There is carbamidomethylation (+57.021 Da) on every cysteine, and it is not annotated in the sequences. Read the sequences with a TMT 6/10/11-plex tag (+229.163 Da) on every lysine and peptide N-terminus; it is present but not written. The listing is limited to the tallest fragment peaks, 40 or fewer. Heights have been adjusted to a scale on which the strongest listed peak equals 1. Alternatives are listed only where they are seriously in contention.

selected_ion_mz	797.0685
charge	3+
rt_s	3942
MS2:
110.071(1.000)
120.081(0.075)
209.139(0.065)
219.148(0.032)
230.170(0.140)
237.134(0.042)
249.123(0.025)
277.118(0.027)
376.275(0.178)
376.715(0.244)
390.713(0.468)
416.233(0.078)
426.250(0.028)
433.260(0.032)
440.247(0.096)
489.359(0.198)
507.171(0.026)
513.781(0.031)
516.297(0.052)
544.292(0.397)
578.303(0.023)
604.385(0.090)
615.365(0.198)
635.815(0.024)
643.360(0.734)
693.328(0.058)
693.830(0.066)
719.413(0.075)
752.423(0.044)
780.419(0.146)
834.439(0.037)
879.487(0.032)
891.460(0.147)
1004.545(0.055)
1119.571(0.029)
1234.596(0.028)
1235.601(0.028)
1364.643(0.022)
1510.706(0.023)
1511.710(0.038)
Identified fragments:
y1 +K: 376.275
y2 +I: 489.359
y3 +D: 604.385
y4 +D: 719.413
y5 +D: 834.439
y6 +G: 891.460
y7 +L: 1004.545
y8 +D: 1119.571
y9 +D: 1234.596
y11 +FE: 1510.706
b2 +GE: 416.233
b3 +Q: 544.292
b4 +V: 643.360
b5 +H: 780.419
b5²⁺: 390.713
b6 +V: 879.487
b6²⁺: 440.247
b7²⁺ +F: 513.781
b8²⁺ +E: 578.303
b9²⁺ +D: 635.815
b10²⁺ +D: 693.328
a3: 516.297
a4: 615.365
a5: 752.423
internal VH-CO: 209.139
internal VH: 237.134
internal FE-CO: 249.123
internal FE: 277.118
internal FEDD: 507.171
imm(H): 110.071
imm(F): 120.081
whole tag: 230.170
b10²⁺ M+1: 693.830
y9 M+1: 1235.601
y11 M+1: 1511.710
Candidates:
#1 GEQVHVFEDDLGDDDIK (secure)
Modified residues: only the fixed ones
Monoisotopic mass: 2388.1851 Da
Mass error: -0.6 ppm
Share of listed intensity explained: 93%
Bond coverage: 15 of 16
Observed mass: 2388.184 Da
Residues whose order the peaks leave open: G1-E2

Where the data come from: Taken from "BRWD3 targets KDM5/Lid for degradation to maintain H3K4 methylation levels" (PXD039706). The sample is from Drosophila melanogaster. Recorded for this sample: material: embryos; time: 18-24 h after egg laying; extract: anti-HA immunoprecipitation; mixed conditions: BRWD3-HA IP and Oregon-R control IP, 3 replicates each. Digestion enzyme: trypsin. Spectra were recorded on Orbitrap Fusion using HCD fragmentation.